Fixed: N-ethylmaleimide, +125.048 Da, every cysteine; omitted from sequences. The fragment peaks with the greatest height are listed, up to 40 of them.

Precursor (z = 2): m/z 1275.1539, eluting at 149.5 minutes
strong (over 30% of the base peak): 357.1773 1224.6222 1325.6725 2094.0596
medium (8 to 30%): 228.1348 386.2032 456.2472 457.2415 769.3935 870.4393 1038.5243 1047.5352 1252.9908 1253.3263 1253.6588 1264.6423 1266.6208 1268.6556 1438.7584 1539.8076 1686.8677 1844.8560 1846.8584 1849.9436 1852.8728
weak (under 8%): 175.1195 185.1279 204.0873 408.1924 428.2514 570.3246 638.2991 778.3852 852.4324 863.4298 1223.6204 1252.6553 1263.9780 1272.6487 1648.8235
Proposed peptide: VQEVPFYFTLTPQQATEIASNR(+10.01) 0.99
Formula: C109[13C]6H175N25[15N]4O36
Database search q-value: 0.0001
Measured neutral mass: 2548.293 Da
Ions assigned:
y1 185.1279
b2 228.1348
b3 357.1773
y3 386.2032
PFY internal 408.1924
a4 428.2514
b4 456.2472
y4 457.2415
y5 570.3246
PFYFTL internal 769.3935
b7 863.4298
y18-H2O^2 1038.5243
y18^2 1047.5352
b10 1224.6222
b11 1325.6725
y13 1438.7584
y14 1539.8076
y15 1686.8677
y16 1849.9436
y18 2094.0596

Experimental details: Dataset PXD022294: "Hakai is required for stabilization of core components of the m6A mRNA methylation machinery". The sample under study is from Drosophila melanogaster. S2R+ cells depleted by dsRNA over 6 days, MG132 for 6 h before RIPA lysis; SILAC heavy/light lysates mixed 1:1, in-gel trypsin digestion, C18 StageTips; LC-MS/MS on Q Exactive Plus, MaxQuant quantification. Experimental condition: strain: S2R+; material: cells; silac mix: Hakai knockdown (heavy) vs lacZ control knockdown (light), forward. The protease here was trypsin. Instrument: Q Exactive Plus, HCD.